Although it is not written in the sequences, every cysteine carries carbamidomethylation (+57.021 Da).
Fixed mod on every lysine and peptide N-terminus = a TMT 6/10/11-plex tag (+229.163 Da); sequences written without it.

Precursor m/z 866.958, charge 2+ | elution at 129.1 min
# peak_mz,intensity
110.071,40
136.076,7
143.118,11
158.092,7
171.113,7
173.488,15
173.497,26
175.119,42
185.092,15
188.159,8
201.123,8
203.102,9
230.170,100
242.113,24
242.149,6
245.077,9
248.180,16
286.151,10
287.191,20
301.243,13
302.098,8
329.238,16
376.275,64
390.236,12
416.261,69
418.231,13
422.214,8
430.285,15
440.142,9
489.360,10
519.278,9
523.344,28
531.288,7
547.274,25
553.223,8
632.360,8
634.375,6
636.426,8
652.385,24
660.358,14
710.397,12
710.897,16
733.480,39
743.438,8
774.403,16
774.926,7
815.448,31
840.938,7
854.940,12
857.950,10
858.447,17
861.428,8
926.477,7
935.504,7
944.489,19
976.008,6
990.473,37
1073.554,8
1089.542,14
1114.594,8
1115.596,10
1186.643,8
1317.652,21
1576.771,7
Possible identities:
#1 GMELNSEVLDIQR - 99%
Calculated mass: 1731.9028 Da | Observed mass: 1731.901 Da | Order not shown by the fragments: I11-Q12
Peak identities: {"230.170": "tag ion", "416.261": "y3", "175.119": "y1", "990.473": "b7", "547.274": "b3", "1317.652": "b10", "287.191": "b1", "858.447": "precursor-NH3^2+", "774.403": "b5", "660.358": "b4", "1089.542": "b8", "418.231": "b2", "390.236": "a2", "286.151": "y2-NH3", "857.950": "precursor-H2O^2+", "519.278": "a3", "1073.554": "y9", "861.428": "b6", "632.360": "a4", "1186.643": "y10", "743.438": "y6", "158.092": "y1-NH3", "531.288": "y4"}

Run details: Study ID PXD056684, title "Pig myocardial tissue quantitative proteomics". In terms of species, the sample is from Sus scrofa domesticus. Experimental condition: strain: Large White; material: myocardial tissue. For digestion, trypsin was used. Run on Orbitrap Fusion, fragmented with HCD.